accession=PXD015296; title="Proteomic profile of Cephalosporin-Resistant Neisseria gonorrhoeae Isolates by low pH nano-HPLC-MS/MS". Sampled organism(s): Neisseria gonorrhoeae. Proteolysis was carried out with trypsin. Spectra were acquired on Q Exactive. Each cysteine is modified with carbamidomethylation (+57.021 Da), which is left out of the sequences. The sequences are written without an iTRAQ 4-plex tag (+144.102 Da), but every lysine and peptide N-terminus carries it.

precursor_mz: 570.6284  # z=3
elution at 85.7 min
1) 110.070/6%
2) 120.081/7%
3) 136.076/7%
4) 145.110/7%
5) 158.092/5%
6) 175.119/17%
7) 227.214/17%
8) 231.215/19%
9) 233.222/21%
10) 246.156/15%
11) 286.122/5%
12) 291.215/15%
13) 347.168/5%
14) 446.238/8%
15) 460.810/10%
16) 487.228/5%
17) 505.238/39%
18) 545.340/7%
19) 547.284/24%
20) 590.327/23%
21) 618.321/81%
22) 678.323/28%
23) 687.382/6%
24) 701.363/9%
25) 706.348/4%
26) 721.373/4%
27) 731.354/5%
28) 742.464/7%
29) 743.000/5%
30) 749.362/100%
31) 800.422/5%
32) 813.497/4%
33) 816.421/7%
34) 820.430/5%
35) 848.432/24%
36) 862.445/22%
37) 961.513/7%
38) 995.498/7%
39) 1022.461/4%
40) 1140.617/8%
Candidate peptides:
- SDTGLMVLAMTAEAR	secure
Modified residues: only the fixed ones; Chemical formula: C68[13C]3H124N19[15N]O24S2; Monoisotopic mass: 1708.8610 Da; Mass error: +1.4 ppm; Bond coverage: 11 of 14; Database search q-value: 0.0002; Observed mass: 1708.863 Da; Stretches of unproven order: S1-D2, T3-G4, A12-E13
Assignments:
* 749.36 = b6
* 618.32 = b5
* 505.24 = b4
* 678.32 = y6
* 547.28 = y5
* 848.43 = b7
* 590.33 = a5
* 862.45 = y8
* 175.12 = y1
* 246.16 = y2
* 446.24 = y4
* 145.11 = whole tag
* 961.51 = b8
* 347.17 = b2
* 487.23 = b4-18
* 158.09 = y1-17
* 820.43 = a7
* 731.35 = b6-18